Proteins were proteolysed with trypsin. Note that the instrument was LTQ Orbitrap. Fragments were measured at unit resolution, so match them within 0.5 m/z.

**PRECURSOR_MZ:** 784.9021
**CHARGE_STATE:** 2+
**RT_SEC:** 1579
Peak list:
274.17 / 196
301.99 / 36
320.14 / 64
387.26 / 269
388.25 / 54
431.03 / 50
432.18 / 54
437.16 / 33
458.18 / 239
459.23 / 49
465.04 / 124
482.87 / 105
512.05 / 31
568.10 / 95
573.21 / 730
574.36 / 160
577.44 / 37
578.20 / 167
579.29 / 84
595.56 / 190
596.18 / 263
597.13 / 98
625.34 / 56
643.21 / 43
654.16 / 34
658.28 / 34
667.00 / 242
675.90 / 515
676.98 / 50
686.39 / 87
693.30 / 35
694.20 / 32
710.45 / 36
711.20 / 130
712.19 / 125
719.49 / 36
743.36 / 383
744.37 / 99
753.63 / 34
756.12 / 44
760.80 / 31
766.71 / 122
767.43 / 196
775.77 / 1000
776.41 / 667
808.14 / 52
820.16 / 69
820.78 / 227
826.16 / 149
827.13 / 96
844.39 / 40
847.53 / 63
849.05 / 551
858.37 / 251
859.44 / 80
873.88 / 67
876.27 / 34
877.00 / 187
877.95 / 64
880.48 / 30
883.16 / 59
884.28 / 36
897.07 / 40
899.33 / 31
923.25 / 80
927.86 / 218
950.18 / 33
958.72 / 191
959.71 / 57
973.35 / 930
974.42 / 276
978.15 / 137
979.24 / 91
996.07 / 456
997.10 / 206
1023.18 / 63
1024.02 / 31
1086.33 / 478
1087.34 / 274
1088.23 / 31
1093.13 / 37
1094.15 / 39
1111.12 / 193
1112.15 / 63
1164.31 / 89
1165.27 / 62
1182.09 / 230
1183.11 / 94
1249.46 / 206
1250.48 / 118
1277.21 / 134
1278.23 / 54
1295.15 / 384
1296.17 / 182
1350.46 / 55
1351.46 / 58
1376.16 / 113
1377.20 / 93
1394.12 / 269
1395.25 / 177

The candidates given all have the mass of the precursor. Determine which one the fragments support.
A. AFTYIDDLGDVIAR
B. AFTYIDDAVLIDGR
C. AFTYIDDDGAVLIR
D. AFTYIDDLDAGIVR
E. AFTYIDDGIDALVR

Pick E, AFTYIDDGIDALVR.

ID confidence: almost certain, 99%
Fragment matches:
274.17: y2
301.99: b3-H2O
320.14: b3
387.26: y3
388.25: y3 isotope
458.18: y4
459.23: y4 isotope
465.04: b4-H2O
482.87: b4
568.10: a5
573.21: y5
574.36: y5 isotope
578.20: b5-H2O
579.29: b5-H2O isotope
596.18: b5
597.13: b5 isotope
625.34: y11^2+
675.90: y12^2+
686.39: y6
693.30: b6-H2O
711.20: b6
743.36: y7
744.37: y7 isotope
775.77: prec-H2O^2+
808.14: b7-H2O
826.16: b7
827.13: b7 isotope
858.37: y8
859.44: y8 isotope
883.16: b8
884.28: b8 isotope
973.35: y9
974.42: y9 isotope
996.07: b9
997.10: b9 isotope
1086.33: y10
1087.34: y10 isotope
1164.31: b11-H2O
1165.27: b11-H2O isotope
1249.46: y11
1250.48: y11 isotope
1350.46: y12